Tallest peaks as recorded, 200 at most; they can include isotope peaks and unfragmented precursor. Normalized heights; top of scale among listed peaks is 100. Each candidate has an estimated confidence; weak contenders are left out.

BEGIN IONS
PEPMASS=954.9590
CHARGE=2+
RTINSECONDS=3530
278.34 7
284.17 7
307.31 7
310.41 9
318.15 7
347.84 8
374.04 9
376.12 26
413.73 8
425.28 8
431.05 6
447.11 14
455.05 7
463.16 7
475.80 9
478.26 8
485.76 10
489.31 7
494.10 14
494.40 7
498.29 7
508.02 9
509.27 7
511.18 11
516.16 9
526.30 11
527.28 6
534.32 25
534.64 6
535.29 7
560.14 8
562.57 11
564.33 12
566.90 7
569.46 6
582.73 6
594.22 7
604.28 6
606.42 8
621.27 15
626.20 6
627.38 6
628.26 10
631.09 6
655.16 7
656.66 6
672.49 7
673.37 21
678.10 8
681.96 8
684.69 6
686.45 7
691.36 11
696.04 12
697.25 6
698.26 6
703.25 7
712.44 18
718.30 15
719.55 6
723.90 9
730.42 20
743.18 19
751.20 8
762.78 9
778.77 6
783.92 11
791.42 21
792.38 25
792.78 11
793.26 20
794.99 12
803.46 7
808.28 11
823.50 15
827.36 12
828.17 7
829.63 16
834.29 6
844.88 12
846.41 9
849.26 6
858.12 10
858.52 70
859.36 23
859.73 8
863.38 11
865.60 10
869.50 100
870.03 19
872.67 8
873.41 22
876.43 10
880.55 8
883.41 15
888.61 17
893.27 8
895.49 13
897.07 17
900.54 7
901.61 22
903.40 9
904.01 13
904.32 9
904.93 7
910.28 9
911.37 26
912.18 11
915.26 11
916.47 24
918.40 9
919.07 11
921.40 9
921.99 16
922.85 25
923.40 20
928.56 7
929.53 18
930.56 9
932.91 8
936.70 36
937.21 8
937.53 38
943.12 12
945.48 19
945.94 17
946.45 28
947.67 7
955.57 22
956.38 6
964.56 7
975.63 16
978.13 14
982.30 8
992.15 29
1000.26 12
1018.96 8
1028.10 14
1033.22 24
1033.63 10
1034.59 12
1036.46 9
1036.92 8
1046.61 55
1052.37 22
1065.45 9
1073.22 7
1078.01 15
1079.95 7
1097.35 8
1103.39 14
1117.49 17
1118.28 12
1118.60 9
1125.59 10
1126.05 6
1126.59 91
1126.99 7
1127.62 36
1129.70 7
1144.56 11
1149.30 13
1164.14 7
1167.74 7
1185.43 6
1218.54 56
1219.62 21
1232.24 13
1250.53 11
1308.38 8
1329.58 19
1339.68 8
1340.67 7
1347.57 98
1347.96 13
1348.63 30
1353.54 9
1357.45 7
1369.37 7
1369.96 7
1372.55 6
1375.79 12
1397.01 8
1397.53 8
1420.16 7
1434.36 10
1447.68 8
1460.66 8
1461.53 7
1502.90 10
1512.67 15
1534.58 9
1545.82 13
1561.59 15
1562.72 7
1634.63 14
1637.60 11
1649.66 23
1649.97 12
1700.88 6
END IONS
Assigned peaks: 376.12: y3 +TQK, 447.11: y4 +A, 534.32: y5 +S, 858.52: y8 +PNL, 945.48: y9 +S, 1046.61: y10 +T, 1218.54: y12 +GD, 1347.57: y13 +E, 1460.66: y14 +I, 1561.59: y15 +T, 691.36: b6, 863.38: b8 +GD, 964.56: b9 +T, 1634.63: b16, 928.56: y9-NH3, 431.05: b4-H2O, 673.37: b6-H2O, 730.42: b7-H2O, 945.94: precursor-H2O^2+, 859.36: y8 isotope, 1219.62: y12 isotope, 1461.53: y14 isotope, 1562.72: y15 isotope
First choice: LM[+15.9949]STIEGDTSPNLSATQK
Chance of being right: 99%
Runners-up: none in contention
Elemental formula: C78H133N21O32S
Calculated monoisotopic mass: 1907.9146 Da
Precursor error: -5.9 ppm
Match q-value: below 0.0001
Protein: Phosphotransferase (AB1Y20_009144, A0AB34JZI5)
Precursor neutral mass: 1907.903 Da

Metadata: Organism of origin: Prymnesium parvum. The sample: strain: 12B1; material: lyophilized cell pellet; extract: tryptic peptides (urea/SDS lysate). The sample was digested using trypsin. The peptide ions were fragmented by CID; the mass spectrometer was Orbitrap Fusion. Low-resolution MS/MS; allow 0.5 m/z on fragment masses.